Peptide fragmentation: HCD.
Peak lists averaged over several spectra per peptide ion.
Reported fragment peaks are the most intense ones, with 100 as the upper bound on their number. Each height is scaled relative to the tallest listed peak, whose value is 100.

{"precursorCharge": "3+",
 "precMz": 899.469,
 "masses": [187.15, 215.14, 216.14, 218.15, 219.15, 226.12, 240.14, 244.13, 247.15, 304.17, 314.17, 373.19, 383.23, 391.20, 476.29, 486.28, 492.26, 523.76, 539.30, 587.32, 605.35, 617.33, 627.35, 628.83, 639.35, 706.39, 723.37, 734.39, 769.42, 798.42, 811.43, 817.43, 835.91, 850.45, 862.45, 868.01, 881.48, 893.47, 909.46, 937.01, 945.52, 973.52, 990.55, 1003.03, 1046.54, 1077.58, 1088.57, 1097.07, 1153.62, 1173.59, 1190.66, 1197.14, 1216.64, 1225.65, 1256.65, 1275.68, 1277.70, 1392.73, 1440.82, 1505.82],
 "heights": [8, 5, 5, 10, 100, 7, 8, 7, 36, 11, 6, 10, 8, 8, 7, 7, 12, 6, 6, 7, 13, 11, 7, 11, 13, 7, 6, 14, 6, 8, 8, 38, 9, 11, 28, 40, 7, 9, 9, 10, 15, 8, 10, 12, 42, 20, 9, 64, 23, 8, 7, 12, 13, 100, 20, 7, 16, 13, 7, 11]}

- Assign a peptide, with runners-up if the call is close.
  - FVGSLTSDQQKLDSLSKQEISVMR (very high, 99%)

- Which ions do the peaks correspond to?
  * 492.26 = y_4
* 734.39 = y_6
* 862.45 = y_7
* 990.55 = y_8
* 1077.58 = y_9
* 539.30 = y_9^2
* 1190.66 = y_10
* 1277.70 = y_11
* 639.35 = y_11^2
* 1392.73 = y_12
* 1505.82 = y_13
* 881.48 = y_15^2
* 945.52 = y_16^2
* 1003.03 = y_17^2
* 1097.07 = y_19^2
* 1153.62 = y_20^2
* 1197.14 = y_21^2
* 798.42 = y_21^3
* 1225.65 = y_22^2
* 817.43 = y_22^3
* 850.45 = y_23^3
* 247.15 = b_2
* 304.17 = b_3
* 391.20 = b_4
* 1046.54 = b_19^2
* 973.52 = y_8-NH3
* 937.01 = y_16-NH3^2
* 1088.57 = y_19-NH3^2
* 1216.64 = y_22-H2O^2
* 373.19 = b_4-H2O
* 486.28 = b_5-H2O
* 587.32 = b_6-H2O
* 1173.59 = b_11-H2O
* 219.15 = a_2
* 893.47 = precursor-H2O^3
* 187.15 = internal LT-CO
* 215.14 = internal LT
* 216.14 = internal SK
* 226.12 = internal VGS-H2O
* 244.13 = internal VGS